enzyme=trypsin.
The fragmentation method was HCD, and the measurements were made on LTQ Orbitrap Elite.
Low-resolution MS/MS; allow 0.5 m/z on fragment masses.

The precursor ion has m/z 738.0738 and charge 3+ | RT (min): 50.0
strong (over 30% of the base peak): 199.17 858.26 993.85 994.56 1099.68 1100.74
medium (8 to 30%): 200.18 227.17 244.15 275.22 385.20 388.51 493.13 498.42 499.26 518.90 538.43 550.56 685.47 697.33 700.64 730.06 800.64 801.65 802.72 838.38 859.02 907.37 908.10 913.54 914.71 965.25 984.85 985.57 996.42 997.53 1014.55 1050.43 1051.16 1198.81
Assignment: LLGDVNGDETVDAIDLAILKK 0.99
Mods: none; Molecular formula: C97H166N24O34; Monoisotopic mass: 2211.1998 Da; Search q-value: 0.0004; Organism: Ruminiclostridium cellulolyticum; Measured neutral mass: 2211.200 Da; Residues whose order the peaks leave open: N6-T10, A13-I14, L16-I18
Peak annotations: 275.22 y2, 388.51 y3, 685.47 y6, 800.64 y7, 493.13 y9^2+, 1099.68 y10, 550.56 y10^2+, 1198.81 y11, 858.26 y16^2+, 907.37 y17^2+, 965.25 y18^2+, 993.85 y19^2+, 1050.43 y20^2+, 700.64 y20^3+, 227.17 b2, 498.42 b5, 1014.55 b10, 996.42 b10-H2O, 199.17 a2, 913.54 b9 or y8, 984.85 y9 or y19-H2O^2+, 997.53 b10-H2O M+1, 1100.74 y10 M+1